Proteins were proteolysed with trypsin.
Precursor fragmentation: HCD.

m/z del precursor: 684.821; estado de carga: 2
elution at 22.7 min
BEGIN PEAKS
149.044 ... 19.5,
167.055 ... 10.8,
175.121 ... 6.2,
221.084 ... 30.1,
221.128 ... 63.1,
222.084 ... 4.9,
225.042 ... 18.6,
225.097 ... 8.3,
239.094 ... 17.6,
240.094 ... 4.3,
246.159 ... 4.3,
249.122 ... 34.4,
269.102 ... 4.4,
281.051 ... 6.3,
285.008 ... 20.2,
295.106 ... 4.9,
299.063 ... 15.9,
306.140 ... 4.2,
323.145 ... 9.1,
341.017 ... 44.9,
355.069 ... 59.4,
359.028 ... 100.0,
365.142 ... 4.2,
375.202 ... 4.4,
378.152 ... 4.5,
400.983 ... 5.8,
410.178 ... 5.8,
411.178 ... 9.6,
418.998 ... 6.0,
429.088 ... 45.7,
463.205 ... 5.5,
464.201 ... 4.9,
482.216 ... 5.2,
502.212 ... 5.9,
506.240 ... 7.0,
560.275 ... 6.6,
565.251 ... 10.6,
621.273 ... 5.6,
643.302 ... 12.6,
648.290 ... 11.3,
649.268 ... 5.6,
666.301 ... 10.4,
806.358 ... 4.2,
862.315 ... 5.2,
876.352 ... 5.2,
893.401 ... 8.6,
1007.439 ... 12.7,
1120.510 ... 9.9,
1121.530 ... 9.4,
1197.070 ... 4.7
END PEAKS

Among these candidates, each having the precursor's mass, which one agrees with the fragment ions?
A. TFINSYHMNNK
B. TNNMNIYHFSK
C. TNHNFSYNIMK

It's A: TFINSYHMNNK.

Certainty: secure
Matched peaks:
221.128 a2
249.122 b2
375.202 y3
506.240 y4
643.302 y5
806.358 y6
876.352 y7-NH3
893.401 y7
1007.439 y8
1120.510 y9